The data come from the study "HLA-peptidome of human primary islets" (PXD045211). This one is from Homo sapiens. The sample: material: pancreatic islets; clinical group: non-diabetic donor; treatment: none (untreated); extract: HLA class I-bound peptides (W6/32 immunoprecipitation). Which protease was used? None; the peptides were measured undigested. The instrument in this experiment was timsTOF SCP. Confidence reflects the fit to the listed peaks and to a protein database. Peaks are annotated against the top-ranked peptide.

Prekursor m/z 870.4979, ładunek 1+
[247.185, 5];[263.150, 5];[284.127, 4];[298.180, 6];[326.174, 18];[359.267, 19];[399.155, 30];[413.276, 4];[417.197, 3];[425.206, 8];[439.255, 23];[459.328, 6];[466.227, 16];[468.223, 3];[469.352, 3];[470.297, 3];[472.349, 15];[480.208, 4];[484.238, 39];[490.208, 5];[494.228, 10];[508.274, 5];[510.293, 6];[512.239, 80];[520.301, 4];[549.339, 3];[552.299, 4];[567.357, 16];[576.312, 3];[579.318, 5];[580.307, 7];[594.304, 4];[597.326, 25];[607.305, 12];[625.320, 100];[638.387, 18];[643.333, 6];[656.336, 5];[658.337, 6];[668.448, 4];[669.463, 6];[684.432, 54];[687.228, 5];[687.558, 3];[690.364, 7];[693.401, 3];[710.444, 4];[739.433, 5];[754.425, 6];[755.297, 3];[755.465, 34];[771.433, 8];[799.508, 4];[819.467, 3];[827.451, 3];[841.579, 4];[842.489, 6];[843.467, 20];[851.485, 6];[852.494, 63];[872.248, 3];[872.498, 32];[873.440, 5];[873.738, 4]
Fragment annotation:
y3 +LKV	359.267
y4 +L	472.349
y6 +PD	684.432
y7 +A	755.465
b3 +DAP	284.127
b4 +D	399.155
b5 +L	512.239
b6 +L	625.320
b5-18	494.228
b6-18	607.305
a5	484.238
a6	597.326
p-18	852.494
PDL internal	326.174
PDLL internal	439.255
DLLK internal	470.297
PDLLK internal	567.357
Best match: DAPDLLKV (confidence 99%)
Mods: none
Calculated monoisotopic mass: 869.4858 Da
Share of listed intensity explained: 65%
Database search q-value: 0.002
Protein: Sodium-dependent phosphate transport protein 2B (SLC34A2, O95436)
Residues: 259-266
Species: Homo sapiens
Order not fixed by the main ion series: K7-V8